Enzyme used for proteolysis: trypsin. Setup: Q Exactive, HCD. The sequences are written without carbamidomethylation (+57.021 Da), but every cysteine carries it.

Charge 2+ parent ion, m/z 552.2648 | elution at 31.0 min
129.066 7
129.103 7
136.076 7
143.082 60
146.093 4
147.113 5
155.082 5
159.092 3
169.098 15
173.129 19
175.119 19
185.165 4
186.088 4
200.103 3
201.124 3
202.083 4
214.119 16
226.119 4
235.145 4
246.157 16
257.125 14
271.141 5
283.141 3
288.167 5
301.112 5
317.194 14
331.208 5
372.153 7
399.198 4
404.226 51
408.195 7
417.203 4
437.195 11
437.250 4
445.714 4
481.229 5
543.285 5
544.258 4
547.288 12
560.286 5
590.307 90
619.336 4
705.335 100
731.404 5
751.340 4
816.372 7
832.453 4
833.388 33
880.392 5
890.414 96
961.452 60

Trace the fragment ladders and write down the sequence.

The neutral mass calculated from the precursor m/z 552.2648 and charge 2+ is 1102.515 Da.

y ladder from the C-terminus, baseline water + proton = 19.018:
y1 175.119: +156.101 = R
y2 246.157: +71.038 = A
y3 317.194: +71.037 = A
y4 404.226: +87.032 = S
y5 590.307: +186.081 = W
y6 705.335: +115.028 = D
y7 833.388: +128.053 = Q
y8 890.414: +57.026 = G
y9 961.452: +71.038 = A
What remains between the final y ion and the whole peptide (MH+)? 142.07 = perhaps A + A

From the N-terminus, the b series, with one proton (1.007) as its origin:
b2 143.082: +142.075 = perhaps A + A
b3 214.119: +71.037 = A
b4 271.141: +57.022 = G
b5 399.198: +128.057 = Q

Together the steps give [142.075 Da]AGQDWSAAR, with each open stretch written as its mass.

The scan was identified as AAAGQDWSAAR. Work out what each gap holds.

AA weighs 142.074, for the gap of 142.075.
Its calculated mass is 1102.516 Da, and the precursor gives 1102.515.

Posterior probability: 99%
Annotated peaks: AG internal = 129.066, b2 = 143.082, immonium W = 159.092, y1 = 175.119, GQ internal = 186.088, AAG internal = 200.103, b3 = 214.119, y2 = 246.157, AGQ internal = 257.125, b4 = 271.141, GQD internal = 301.112, y3 = 317.194, AGQD internal = 372.153, b5 = 399.198, y4 = 404.226, y7-H2O²⁺ = 408.195, y7²⁺ = 417.203, y8-NH3²⁺ = 437.195, y8²⁺ = 445.714, y9²⁺ = 481.229, y5 = 590.307, y6 = 705.335, y7-NH3 = 816.372, y7 = 833.388, y8 = 890.414, y9 = 961.452